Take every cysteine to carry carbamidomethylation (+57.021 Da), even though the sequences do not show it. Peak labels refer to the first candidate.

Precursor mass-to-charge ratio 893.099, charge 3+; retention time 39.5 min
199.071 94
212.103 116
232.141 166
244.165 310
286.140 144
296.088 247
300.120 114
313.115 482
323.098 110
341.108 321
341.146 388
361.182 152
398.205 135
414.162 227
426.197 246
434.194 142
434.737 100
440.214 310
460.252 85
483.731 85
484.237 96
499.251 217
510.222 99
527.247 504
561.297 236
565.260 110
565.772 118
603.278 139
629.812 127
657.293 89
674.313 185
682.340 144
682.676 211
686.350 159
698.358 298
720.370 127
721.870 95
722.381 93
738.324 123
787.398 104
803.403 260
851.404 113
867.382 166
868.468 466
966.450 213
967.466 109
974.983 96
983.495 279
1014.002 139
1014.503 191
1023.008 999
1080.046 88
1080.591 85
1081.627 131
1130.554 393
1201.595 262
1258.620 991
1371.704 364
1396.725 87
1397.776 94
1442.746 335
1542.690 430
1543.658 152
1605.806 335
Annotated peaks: int(PN) (212.103), y2 (232.141), int(DGL) (286.140), int(PNE) (341.146), y3 (361.182), y8 2+ (434.737), int(PNEV) (440.214), y4 (460.252), y9-NH3 2+ (483.731), y9-NH3 2+ 13C (484.237), y5 (561.297), y10 2+ (565.772), int(PNEVY) (603.278), y12 2+ (629.812), int(PNEVYA) (674.313), y13 2+ (686.350), y6 (698.358), y14 2+ (721.870), y15 2+ (803.403), y8 (868.468), y9-NH3 (966.450), y9 (983.495), y19-H2O 2+ (1014.002), y19-NH3 2+ (1014.503), y19 2+ (1023.008), y10 (1130.554), y11 (1201.595), y12 (1258.620), y13 (1371.704), y14 (1442.746), y15 (1605.806)
Top hit: [Acetyl]-M[Oxidation]SENIPNEVYALGAFDGLHTVEGR
Estimated confidence: 0.90
Alternatives: none
PTMs: acetylation on the N-terminus and oxidation on M1 | Elemental formula: C116H177N31O40S | Intensity explained: 59% | Backbone bonds with an ion: 14 of 23 | Protein: Pantetheinase (VNN1, O95497) | Location: 369-392 | Observed mass: 2676.275 Da | Stretches of unproven order: M1-I5, P6-V9, G17-L18, G23-R24

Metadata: Taxonomy: Homo sapiens. These are HCD spectra.